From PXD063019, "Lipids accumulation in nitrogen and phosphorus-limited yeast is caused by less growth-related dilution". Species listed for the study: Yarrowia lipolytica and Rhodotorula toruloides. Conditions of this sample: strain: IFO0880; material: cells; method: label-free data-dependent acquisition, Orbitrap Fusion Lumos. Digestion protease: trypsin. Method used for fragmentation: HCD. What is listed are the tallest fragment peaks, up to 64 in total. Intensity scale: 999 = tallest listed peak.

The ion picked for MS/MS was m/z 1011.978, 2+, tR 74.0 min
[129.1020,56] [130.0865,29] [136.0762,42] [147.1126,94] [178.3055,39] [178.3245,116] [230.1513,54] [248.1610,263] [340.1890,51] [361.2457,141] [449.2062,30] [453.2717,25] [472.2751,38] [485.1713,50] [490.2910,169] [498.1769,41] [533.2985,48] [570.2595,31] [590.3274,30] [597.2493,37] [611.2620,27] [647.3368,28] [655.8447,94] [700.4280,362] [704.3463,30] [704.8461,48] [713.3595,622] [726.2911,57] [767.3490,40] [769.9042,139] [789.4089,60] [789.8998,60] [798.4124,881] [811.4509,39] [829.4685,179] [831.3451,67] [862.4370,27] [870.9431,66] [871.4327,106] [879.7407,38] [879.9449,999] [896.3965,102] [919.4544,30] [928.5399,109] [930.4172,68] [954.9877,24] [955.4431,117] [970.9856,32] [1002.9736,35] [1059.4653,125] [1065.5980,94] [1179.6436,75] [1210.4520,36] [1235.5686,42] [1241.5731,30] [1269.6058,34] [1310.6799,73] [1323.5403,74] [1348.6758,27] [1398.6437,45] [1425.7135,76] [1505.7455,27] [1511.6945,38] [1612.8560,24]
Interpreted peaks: {"147.1126": "y1", "248.1610": "y2", "361.2457": "y3", "490.2910": "y4", "700.4280": "y6", "829.4685": "y7", "928.5399": "y8", "1065.5980": "y9", "533.2985": "y9(2+)", "1179.6436": "y10", "590.3274": "y10(2+)", "1310.6799": "y11", "655.8447": "y11(2+)", "1425.7135": "y12", "713.3595": "y12(2+)", "769.9042": "y13(2+)", "798.4124": "y14(2+)", "879.9449": "y15(2+)", "955.4431": "y16(2+)", "485.1713": "b4", "1323.5403": "b11", "767.3490": "b13(2+)", "129.1020": "y1-H2O", "130.0865": "y1-NH3", "230.1513": "y2-H2O", "472.2751": "y4-H2O", "811.4509": "y7-H2O", "647.3368": "y11-NH3(2+)", "704.3463": "y12-H2O(2+)", "704.8461": "y12-NH3(2+)", "789.4089": "y14-H2O(2+)", "789.8998": "y14-NH3(2+)", "870.9431": "y15-H2O(2+)", "871.4327": "y15-NH3(2+)", "930.4172": "b16-NH3(2+)", "1002.9736": "precursor-H2O(2+)", "340.1890": "int(EPI)", "449.2062": "int(YGLD)", "453.2717": "int(PIEI)", "498.1769": "int(DMNH)", "136.0762": "immonium Y"}
Proposed peptides: {"LC[Trioxidation]YGLDMNHVEPIEITK": "fairly high"}
PTMs: trioxidation on C2
Intensity explained: 84%
Cleavages seen: 15 of 16
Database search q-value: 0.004
Precursor neutral mass: 2021.941 Da